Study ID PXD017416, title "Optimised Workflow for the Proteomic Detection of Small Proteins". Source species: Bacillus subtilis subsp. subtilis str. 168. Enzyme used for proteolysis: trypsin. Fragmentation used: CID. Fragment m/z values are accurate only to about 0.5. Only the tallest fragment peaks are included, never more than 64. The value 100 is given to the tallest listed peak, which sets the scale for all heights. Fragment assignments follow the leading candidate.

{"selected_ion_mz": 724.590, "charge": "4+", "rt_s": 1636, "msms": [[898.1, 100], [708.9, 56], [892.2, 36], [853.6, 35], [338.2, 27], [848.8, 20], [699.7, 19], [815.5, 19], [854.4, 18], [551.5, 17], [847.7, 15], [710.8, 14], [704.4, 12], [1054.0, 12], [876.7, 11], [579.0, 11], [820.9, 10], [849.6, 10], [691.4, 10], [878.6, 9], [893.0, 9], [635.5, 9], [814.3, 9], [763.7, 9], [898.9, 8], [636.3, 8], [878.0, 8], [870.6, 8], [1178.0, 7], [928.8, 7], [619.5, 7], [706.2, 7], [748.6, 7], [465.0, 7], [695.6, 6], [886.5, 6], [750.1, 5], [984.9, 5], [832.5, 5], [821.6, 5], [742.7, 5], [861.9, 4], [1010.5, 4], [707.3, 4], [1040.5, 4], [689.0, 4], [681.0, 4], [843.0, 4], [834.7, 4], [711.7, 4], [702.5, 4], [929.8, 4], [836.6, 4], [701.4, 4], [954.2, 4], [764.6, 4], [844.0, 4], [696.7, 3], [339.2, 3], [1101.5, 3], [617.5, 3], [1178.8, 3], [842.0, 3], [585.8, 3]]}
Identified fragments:
898.1,y22³⁺
853.6,b22³⁺
338.2,y2
848.8,y21³⁺
699.7,y11²⁺
815.5,y6
1054.0,y17²⁺
579.0,y9²⁺
820.9,y13²⁺
635.5,y10²⁺ or b6-H2O
763.7,y12²⁺
878.0,y14²⁺
870.6,b15²⁺
1040.5,b9
701.4,y5-NH3
Ranking:
#1 GM[Oxidation]M[Oxidation]TTVHSYTNDQQILDLPHKDYR (prob. 0.98)
Modifications: oxidation on M2 and oxidation on M3; Molecular formula: C123H191N35O42S2; Calculated monoisotopic mass: 2894.3327 Da; Backbone bonds with an ion: 11 of 23; Protein: Glyceraldehyde-3-phosphate dehydrogenase 1 (gapA, P09124); Species: Bacillus subtilis; Residues whose order the peaks leave open: G1-M2, T4-H7, S8-Y9, Q14-I15, L16-L18, P19-D22, Y23-R24